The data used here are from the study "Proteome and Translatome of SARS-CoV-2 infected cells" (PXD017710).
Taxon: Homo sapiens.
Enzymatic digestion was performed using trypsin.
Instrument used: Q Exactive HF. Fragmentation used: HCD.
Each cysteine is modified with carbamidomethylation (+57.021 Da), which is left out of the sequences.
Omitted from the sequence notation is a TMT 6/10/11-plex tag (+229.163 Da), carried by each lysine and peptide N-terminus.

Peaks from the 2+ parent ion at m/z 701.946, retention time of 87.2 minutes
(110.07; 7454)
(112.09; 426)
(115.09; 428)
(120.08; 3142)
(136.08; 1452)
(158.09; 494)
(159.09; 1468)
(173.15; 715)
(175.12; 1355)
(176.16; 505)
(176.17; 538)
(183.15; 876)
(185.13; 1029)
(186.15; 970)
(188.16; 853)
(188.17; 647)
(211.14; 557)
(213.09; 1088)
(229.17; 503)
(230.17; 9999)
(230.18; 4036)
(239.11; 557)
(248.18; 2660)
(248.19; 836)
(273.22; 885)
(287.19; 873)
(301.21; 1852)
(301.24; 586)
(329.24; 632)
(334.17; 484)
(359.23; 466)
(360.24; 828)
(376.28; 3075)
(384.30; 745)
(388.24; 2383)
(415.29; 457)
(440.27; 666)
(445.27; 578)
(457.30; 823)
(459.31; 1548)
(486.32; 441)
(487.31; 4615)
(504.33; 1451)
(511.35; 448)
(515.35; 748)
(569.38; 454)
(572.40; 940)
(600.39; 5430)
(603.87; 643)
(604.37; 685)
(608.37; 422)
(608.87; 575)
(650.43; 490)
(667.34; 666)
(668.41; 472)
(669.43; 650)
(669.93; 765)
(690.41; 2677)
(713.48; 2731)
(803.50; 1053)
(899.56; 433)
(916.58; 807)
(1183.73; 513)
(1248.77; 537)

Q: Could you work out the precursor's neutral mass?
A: 1401.877 Da, which is the difference m/z − 1.00728 multiplied by 2.

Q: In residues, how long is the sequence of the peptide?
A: Residues: 8.

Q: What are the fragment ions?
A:
230.17 cleaved tag
600.39 b4+
487.31 b3+
376.28 y1+
713.48 b5+
690.41 y3+
388.24 b2+
459.31 a3+
159.09 imm W
504.33 y2+
803.50 y4+
572.40 a4+
287.19 b1+
360.24 a2+
916.58 y5+
486.32 y2-H2O+
899.56 b6+

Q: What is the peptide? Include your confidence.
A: GTVLIWQK, 0.99